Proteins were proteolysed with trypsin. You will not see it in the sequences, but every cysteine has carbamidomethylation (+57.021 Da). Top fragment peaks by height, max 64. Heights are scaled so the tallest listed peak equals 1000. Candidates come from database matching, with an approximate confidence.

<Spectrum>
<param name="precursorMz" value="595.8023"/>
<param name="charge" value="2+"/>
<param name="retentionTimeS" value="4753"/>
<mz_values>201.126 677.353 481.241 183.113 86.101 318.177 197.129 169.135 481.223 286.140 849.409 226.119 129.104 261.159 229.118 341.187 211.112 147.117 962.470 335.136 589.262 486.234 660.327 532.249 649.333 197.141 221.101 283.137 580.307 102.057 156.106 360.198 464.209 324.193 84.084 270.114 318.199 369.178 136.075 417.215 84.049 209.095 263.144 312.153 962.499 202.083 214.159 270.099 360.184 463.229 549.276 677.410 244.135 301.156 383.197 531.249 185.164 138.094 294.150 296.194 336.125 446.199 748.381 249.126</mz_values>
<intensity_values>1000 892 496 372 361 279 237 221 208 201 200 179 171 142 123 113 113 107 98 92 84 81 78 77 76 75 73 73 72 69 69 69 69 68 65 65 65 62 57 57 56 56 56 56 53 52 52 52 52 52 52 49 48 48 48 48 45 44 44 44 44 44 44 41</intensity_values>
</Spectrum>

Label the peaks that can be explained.
261.159 y2+ +NK | 318.177 y3+ +G | 481.241 y4+ +Y | 580.307 y5+ +V | 677.353 y6+ +P | 849.409 y8+ +GD | 962.499 y9+ +L | 229.118 b2+ +EV | 301.156 y3-NH3+ | 463.229 y4-H2O+ | 464.209 y4-NH3+ | 660.327 y6-NH3+ | 324.193 b3-H2O+ | 201.126 a2+ | 169.135 internal-PV-CO | 197.129 internal-PV | 286.140 internal-LGD | 312.153 internal-DPV | 335.136 internal-YGN | 369.178 internal-GDPV | 417.215 internal-PVYG | 136.075 Y immonium

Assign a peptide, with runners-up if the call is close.
EVLGDPVYGNK [secure, 99%]